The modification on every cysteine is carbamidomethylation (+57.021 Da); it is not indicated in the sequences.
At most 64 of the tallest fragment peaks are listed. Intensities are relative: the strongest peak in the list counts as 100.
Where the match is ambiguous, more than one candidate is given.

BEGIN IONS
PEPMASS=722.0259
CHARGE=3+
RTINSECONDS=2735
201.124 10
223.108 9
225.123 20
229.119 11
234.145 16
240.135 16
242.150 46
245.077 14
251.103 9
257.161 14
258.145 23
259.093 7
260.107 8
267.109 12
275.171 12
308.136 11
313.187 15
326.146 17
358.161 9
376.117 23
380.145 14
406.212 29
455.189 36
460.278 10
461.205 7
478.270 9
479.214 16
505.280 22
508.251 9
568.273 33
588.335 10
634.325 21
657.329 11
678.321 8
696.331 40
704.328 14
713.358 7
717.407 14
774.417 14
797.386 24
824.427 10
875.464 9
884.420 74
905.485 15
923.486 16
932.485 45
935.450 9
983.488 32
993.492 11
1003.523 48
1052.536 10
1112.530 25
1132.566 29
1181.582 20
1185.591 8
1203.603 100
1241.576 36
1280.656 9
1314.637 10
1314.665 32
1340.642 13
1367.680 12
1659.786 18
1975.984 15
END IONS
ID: TSHEIQKVEEVSYEVMQK
Confidence in the match: 99%
Modifications: none
Formula: C93H150N24O33S
Calculated mass: 2163.0518 Da
Matched intensity: 55%
Bond coverage: 15 of 17
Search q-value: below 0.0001
Observed mass: 2163.056 Da
Peak annotations: y7 = 884.420; b6 = 696.331; y10 = 1241.576; b4 = 455.189; b5 = 568.273; y8 = 983.488; y3 = 406.212; y9 = 1112.530; y6 = 797.386; y2-NH3 = 258.145; y4 = 505.280; y5 = 634.325; b10 = 1181.582; b14 = 1659.786; b3 = 326.146; internal-EVSY = 479.214; b8-H2O = 905.485; y16 = 1975.984; y2-H2O = 257.161; internal-SYE = 380.145; y11 = 1340.642; y2 = 275.171; b12 = 1367.680; internal-HE = 267.109; internal-VE = 229.119; b3-H2O = 308.136; b9 = 1052.536; b7 = 824.427; internal-VE-CO = 201.124; b11 = 1280.656; internal-HEIQ = 508.251; internal-SY = 251.103; internal-VEE = 358.161; internal-SY-CO = 223.108; b6-H2O = 678.321; internal-MQ = 260.107; internal-EE = 259.093
Likely also present: LQAEAGTWQEAIK/2 at m/z 722.88, with b2 = 242.150; b3 = 313.187; y4 = 460.278; y5 = 588.335; y6 = 774.417; y7 = 875.464; y8 = 932.485; y9 = 1003.523; y10 = 1132.566; y11 = 1203.603

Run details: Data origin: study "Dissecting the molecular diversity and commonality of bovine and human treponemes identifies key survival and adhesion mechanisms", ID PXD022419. Sample details: organism: Treponema phagedenis; material: cell pellet. The digestion used trypsin. The mass spectrometer was Q Exactive.